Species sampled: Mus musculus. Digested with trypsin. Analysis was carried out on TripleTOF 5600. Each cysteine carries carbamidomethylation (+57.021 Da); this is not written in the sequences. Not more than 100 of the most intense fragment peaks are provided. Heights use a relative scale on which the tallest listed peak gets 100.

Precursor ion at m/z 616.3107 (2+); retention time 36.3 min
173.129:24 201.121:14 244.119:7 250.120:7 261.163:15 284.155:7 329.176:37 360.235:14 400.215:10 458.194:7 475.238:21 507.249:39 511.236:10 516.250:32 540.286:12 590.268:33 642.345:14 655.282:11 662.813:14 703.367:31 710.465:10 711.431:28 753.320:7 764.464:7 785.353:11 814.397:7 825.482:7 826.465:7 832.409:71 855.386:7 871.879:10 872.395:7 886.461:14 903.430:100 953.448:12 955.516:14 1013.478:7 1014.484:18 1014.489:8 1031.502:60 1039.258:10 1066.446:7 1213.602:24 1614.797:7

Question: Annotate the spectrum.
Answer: 173.129 a2 | 201.121 b2 | 329.176 b3 | 400.215 b4 | 475.238 y4 | 507.249 y9-18(2+) | 516.250 y9(2+) | 590.268 y5 | 642.345 b6 | 703.367 y6 | 814.397 y7-18 | 832.409 y7 | 855.386 b8-17 | 872.395 b8 | 903.430 y8 | 953.448 b9-18 | 1013.478 y9-18 | 1014.484 y9-17 | 1014.489 y9-18 13C | 1031.502 y9

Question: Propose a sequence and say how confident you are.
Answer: SLQAELDDVNK
Assignment confidence: 99%

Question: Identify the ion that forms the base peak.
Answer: m/z 903.430 represents y8, namely the last 8 residues (AELDDVNK), charge 1+.